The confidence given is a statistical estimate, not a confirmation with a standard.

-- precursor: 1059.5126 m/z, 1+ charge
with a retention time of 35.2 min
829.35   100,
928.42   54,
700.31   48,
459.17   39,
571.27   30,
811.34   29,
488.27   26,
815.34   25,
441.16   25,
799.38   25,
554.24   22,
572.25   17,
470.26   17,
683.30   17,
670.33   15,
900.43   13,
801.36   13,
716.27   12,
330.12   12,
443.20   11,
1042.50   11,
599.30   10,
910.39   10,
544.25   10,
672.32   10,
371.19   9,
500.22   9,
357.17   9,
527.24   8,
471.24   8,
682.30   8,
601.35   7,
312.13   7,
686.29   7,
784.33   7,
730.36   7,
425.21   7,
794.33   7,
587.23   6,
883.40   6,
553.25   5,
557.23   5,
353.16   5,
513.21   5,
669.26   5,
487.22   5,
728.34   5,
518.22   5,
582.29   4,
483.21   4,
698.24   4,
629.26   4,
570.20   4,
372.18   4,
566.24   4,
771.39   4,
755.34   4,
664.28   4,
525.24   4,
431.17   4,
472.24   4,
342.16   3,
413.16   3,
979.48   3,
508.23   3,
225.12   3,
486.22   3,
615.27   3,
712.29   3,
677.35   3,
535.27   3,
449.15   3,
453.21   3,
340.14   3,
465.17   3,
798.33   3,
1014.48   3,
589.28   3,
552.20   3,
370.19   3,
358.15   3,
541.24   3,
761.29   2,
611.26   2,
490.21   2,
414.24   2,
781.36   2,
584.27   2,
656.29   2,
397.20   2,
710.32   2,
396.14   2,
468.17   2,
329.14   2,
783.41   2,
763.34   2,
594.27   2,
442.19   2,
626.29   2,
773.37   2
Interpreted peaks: b3 = 330.12 | int. QEV = 357.17 | int. EIQ = 371.19 | a4 = 431.17 | b4-H2O = 441.16 | int. EAEI = 443.20 | b4 = 459.17 | y4-H2O = 470.26 | y4-NH3 = 471.24 | y4-NH3 isotope = 472.24 | y4 = 488.27 | a5 = 544.25 | b5-H2O = 554.24 | b5 = 572.25 | y5 = 601.35 | a6 = 672.32 | b6-H2O = 682.30 | b6 = 700.31 | y7-H2O = 783.41 | a7 = 801.36 | b7-H2O = 811.34 | b7 = 829.35 | a8 = 900.43 | b8 = 928.42
Shortlist:
  EEAEIQEVL (prob. 99%)
Mods: none
Elemental formula: C45H74N10O19
Matched intensity: 55%
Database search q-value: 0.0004
Organism: Homo sapiens
Precursor neutral mass: 1058.505 Da
Stretches of unproven order: E1-A3

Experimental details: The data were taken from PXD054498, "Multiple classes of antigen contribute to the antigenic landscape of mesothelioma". Origin (species): Homo sapiens. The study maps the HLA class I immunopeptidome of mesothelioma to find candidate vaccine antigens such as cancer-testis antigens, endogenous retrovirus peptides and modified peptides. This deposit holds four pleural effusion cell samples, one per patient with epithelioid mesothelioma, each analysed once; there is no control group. Recorded for this sample: material: pleural effusion cells; clinical group: epithelioid malignant pleural mesothelioma; extract: HLA class I peptides (W6/32 immunoprecipitation). Protease treatment was omitted before the peptides were measured. The data come from Bruker Daltonics timsTOF series.